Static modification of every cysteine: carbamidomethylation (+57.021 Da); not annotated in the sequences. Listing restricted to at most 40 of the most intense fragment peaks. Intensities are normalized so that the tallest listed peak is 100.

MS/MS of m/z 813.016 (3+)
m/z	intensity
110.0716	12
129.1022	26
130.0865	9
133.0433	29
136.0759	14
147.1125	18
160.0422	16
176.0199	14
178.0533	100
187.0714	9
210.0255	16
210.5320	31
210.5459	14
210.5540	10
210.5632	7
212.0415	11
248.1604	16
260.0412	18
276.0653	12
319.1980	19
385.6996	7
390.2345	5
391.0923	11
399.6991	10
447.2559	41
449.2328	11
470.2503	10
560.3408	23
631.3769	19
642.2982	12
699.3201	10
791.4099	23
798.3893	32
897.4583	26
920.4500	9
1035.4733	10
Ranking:
- KGFHGN(+0.98)GVVCDDDDECALGAATK (prob. 95%)
Chemical formula: C99H153N29O39S2
Share of listed intensity explained: 60%
Bonds covered: 15 of 22
Precursor neutral mass: 2436.026 Da
Order not fixed by the main ion series: K1-H4, G5-N6, C10-D13
Annotated peaks: 110.0716 (immonium H), 129.1022 (y1-H2O), 130.0865 (y1-NH3), 133.0433 (immonium C(cam)), 147.1125 (y1), 248.1604 (y2), 276.0653 (internal CD), 319.1980 (y3), 390.2345 (y4), 391.0923 (internal CDD), 399.6991 (b8^2+), 447.2559 (y5), 449.2328 (b9^2+), 470.2503 (b4), 560.3408 (y6), 631.3769 (y7), 642.2982 (b6), 699.3201 (b7), 791.4099 (y8), 798.3893 (b8), 897.4583 (b9), 920.4500 (y9), 1035.4733 (y10)

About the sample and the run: Organism(s): Macrostomum lignano. Conditions of this sample: strain: DV1; material: adhesive footprints. The protein sample was treated with trypsin for digestion. Spectra from Q Exactive, fragmentation method HCD.